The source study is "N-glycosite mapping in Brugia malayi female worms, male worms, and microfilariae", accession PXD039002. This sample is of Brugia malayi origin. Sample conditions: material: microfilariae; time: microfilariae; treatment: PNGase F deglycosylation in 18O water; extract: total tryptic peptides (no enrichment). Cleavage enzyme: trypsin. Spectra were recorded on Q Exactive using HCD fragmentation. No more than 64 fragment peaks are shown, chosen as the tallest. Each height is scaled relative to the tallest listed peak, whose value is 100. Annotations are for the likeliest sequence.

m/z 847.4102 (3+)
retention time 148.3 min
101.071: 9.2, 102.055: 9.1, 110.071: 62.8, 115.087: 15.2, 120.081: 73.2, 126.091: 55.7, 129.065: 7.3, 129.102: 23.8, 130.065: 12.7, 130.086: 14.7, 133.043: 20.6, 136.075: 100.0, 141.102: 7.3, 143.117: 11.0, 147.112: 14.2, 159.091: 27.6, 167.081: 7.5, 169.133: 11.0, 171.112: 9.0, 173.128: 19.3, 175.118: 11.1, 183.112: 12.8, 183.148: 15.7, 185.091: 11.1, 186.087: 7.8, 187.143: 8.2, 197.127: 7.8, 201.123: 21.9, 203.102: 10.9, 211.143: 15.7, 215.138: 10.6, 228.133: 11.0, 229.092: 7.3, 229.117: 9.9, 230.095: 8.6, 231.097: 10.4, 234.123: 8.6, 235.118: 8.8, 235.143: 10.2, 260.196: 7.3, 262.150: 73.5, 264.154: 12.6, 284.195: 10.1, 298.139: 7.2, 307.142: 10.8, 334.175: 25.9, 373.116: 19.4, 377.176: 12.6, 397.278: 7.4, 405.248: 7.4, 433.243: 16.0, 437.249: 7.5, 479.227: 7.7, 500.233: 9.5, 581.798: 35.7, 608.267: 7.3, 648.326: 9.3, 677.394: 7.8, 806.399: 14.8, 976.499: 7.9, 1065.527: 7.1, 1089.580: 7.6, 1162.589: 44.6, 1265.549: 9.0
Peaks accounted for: y1 +K (147.11) | y2 +L (260.20) | y6 (677.39) | y9 +C(cam)DL (1065.53) | y10 +P (1162.59) | y10 2+ (581.80) | b2 +GL (171.11) | b3 +Y (334.18) | b4 +V (433.24) | b12 (1265.55) | y1-H2O (129.10) | y1-NH3 (130.09) | a2 (143.12) | a4 (405.25) | internal-VGA (228.13) | internal-PC(cam)D (373.12) | immonium F (120.08) | immonium C(cam) (133.04) | immonium Y (136.08) | immonium W (159.09)
Peptide call: GLYVVGAC(cam)GWDSIPC(cam)DLGVNFLK - 0.90
PTMs: carbamidomethylation on C8 and carbamidomethylation on C15; Calculated mass: 2539.2240 Da; Mass error: -6.0 ppm; Matched intensity: 44%; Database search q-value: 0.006; Observed mass: 2539.209 Da; Residues the ladder does not order: G1-L2, V5-S12, C15-L17, G18-F21